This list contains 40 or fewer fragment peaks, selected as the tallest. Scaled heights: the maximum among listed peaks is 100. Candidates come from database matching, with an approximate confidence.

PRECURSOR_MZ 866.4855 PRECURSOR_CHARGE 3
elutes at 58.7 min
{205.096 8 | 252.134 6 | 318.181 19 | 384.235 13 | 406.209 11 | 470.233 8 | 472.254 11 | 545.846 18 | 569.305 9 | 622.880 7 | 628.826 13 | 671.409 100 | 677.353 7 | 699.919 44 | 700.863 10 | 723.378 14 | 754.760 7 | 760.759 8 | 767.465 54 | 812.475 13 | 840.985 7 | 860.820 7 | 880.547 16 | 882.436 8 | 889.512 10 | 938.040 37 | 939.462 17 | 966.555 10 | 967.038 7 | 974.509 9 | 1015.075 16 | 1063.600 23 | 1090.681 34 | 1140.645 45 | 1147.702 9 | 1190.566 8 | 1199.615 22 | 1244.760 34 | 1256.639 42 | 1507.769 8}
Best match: FGLPGPPGPPGPQGPPGPIIPPEALLK
Confidence: very strong, 99%
PTMs: none
Monoisotopic mass: 2596.4417 Da
Share of listed intensity explained: 88%
Bond coverage: 16 of 26
Residues whose order the peaks leave open: F1-G2, P4-G5, P12-Q13, P18-I19, P21-K27
Fragment annotation:
205.096: b2
252.134: internal PGP
318.181: b3
384.235: y7++
406.209: internal PGPPG
472.254: b5
545.846: y10++
569.305: b6
622.880: y12++
671.409: y13++
699.919: y14++
723.378: b8
760.759: y24+++
767.465: y7
812.475: y16++
840.985: y17++
880.547: y8
889.512: y18++
938.040: y19++
966.555: y20++
974.509: b11
1015.075: y21++
1063.600: y22++
1090.681: y10
1140.645: y24++
1147.702: y11
1199.615: b13
1244.760: y12
1256.639: b14
1507.769: b17

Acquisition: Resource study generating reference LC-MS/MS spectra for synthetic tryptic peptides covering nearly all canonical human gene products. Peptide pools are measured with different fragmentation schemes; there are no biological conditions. The sample: run type: standard. The technique used to fragment the peptides was HCD. Sample: chemically synthesised peptides.